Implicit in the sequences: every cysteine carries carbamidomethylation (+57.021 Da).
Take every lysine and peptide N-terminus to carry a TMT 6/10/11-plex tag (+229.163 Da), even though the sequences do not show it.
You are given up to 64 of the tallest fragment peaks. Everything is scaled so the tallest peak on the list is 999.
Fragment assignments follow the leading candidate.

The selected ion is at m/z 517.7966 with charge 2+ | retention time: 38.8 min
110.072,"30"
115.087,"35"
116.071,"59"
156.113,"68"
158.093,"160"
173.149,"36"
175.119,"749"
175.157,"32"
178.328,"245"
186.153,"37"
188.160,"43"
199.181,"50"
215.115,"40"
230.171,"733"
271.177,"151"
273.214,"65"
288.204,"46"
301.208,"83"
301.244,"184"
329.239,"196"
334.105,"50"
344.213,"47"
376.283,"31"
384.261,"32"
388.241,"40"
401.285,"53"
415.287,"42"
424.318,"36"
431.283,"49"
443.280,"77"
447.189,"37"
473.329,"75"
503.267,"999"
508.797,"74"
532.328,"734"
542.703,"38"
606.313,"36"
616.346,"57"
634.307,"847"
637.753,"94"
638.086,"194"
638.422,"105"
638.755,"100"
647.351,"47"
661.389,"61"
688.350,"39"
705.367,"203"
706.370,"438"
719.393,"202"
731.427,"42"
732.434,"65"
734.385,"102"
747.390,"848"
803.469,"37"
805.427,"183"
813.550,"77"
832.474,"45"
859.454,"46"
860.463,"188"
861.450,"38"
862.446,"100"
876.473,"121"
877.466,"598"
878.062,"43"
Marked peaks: 175.119 = y1, 288.204 = y2, 401.285 = y3, 532.328 = y4, 647.351 = y5, 734.385 = y6, 301.208 = b1, 388.241 = b2, 503.267 = b3, 634.307 = b4, 747.390 = b5, 860.463 = b6, 158.093 = y1-NH3, 271.177 = y2-NH3, 384.261 = y3-NH3, 273.214 = a1, 606.313 = a4, 719.393 = a5, 508.797 = prec-H2O++, 334.105 = SDM internal, 447.189 = SDML internal, 230.171 = tag ion
ID: ASDMLIR
Estimated confidence: 0.99
Modifications: only the fixed ones | Chemical formula: C41[13C]4H80N11[15N]O13S | Explained intensity: 60% | Bonds covered: 6 of 6 | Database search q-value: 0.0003 | Residues whose order the peaks leave open: none

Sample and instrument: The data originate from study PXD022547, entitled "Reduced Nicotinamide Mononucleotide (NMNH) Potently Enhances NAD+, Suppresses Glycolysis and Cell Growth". Species of origin: Homo sapiens. Experimental condition: material: cultured cells. Protease: trypsin. The spectra come from Orbitrap Fusion Lumos, and fragmentation was by HCD.